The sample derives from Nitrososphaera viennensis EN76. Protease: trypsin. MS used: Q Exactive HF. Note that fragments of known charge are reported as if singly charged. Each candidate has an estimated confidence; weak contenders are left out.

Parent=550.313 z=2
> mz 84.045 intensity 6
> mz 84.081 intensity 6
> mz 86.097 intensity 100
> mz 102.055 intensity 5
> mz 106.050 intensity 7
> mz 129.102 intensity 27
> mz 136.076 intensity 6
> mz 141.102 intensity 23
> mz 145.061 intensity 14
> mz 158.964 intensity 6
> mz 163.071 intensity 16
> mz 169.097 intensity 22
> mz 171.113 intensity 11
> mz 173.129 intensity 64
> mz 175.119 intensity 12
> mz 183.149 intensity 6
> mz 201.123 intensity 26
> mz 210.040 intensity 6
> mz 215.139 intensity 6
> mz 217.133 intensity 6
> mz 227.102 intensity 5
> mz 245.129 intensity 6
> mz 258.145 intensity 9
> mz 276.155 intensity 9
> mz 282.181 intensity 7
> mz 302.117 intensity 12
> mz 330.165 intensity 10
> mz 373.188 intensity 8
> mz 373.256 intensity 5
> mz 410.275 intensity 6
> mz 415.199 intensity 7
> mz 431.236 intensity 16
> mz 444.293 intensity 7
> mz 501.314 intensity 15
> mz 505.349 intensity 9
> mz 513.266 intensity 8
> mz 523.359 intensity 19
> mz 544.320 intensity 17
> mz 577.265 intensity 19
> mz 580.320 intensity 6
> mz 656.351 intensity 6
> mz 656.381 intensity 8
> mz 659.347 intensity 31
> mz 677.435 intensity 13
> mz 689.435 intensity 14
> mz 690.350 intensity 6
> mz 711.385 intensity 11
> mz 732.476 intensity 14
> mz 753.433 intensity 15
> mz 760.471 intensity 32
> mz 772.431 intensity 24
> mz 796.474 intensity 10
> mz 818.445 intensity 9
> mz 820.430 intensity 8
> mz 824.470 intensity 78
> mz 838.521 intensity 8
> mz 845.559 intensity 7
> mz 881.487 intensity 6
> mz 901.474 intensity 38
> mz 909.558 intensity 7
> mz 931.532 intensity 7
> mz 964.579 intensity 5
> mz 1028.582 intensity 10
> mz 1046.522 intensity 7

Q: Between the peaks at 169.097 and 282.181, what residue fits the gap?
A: Gap: 113.084 | Match: leucine or isoleucine (L/I) | Residue mass: 113.084

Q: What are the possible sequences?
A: APIKLPGM(ox)IGS 0.99

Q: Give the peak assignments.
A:
84.081 immonium K-NH3
86.097 immonium L/I
106.050 y1
141.102 a2
145.061 y2-H2O
163.071 y2
169.097 b2
171.113 int IG
258.145 y3-H2O
276.155 y3
282.181 b3
302.117 int PGM(ox)
410.275 b4
415.199 int LPGM(ox)
505.349 b5-H2O
513.266 y6-CH4SO
523.359 b5
577.265 y6
677.435 b7
690.350 y7
760.471 b8-CH4SO
796.474 a8
818.445 y8
824.470 b8
931.532 y9
964.579 y10-CH4SO
1028.582 y10